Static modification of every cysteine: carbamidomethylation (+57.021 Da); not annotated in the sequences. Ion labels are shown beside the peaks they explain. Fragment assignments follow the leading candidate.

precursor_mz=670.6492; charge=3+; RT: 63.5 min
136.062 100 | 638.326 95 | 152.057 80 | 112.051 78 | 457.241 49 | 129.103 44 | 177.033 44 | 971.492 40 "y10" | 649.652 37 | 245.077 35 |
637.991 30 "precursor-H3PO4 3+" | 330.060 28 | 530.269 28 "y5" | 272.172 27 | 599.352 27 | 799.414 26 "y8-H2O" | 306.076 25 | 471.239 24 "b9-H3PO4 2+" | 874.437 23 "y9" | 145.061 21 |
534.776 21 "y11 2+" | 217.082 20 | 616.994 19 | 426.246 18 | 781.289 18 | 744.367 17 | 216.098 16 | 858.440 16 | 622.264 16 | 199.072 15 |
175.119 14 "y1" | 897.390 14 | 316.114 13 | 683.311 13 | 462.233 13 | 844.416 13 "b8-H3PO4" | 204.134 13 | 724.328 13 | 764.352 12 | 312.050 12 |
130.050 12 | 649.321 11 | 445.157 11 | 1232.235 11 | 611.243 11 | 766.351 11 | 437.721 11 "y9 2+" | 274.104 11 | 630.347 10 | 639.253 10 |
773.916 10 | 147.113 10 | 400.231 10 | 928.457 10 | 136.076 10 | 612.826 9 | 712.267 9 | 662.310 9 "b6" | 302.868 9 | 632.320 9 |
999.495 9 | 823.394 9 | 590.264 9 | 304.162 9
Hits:
1. RTSETSIS[Phospho]PPGSSIGSPNR | fairly confident, 85%
PTMs: phosphorylation on S8 | Calculated monoisotopic mass: 2008.9215 Da | Intensity explained: 17% | Backbone bonds with an ion: 6 of 18 | From protein: Actin-binding LIM protein 3 (ABLIM3, O94929) | Residues: 275-293 | Observed mass: 2008.926 Da

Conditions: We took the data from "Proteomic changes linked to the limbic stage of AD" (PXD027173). The specimen is from Homo sapiens. Recorded for this sample: material: brain tissue, entorhinal cortex; clinical group: Alzheimer's disease (Braak stage III-IV); extract: Fe(III)-IMAC phosphopeptide enrichment. Peptides were generated by digestion with trypsin. Precursors were fragmented using HCD; instrument: Q Exactive HF.